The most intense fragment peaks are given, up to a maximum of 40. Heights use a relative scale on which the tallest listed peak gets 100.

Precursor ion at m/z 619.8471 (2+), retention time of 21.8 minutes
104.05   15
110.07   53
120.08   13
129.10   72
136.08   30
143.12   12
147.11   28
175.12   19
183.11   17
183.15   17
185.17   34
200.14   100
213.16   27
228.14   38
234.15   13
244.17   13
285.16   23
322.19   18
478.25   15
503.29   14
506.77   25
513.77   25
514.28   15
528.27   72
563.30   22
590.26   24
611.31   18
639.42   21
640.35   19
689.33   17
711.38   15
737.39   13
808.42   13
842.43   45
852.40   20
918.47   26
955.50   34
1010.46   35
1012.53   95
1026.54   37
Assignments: 129.10 [y1-18]; 1026.54 [y9]; 955.50 [y8]; 185.17 [a2]; 147.11 [y1]; 213.16 [b2]; 513.77 [y9^2]; 563.30 [y10^2]; 478.25 [y8^2]; 120.08 [F immonium]; 737.39 [y6]; 808.42 [y7]
Interpretation: LVAFAKDFAEK
How sure: 0.99
PTMs: none | Molecular formula: C59H91N13O16 | Error: +7.2 ppm | Share of listed intensity explained: 29% | Backbone bonds with an ion: 6 of 10 | Taxon: Acididesulfobacillus acetoxydans | Observed mass: 1237.680 Da
Probable co-eluting peptide: NIGIMAHIDAGK/2 at m/z 620.33, with 228.14 [b2]; 285.16 [b3]; 503.29 [y5]; 640.35 [y6]; 842.43 [y8]; 1012.53 [y10]

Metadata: Species of origin: Acididesulfobacillus acetoxydans. The sample: strain: DSM 29876; material: cells; medium: anoxic basal medium with glycerol and yeast extract; time: mid-exponential phase; treatment: nitrate as electron acceptor (20 mM nitrate). The sample was digested using trypsin. Run on Orbitrap Exploris 480, fragmented with HCD.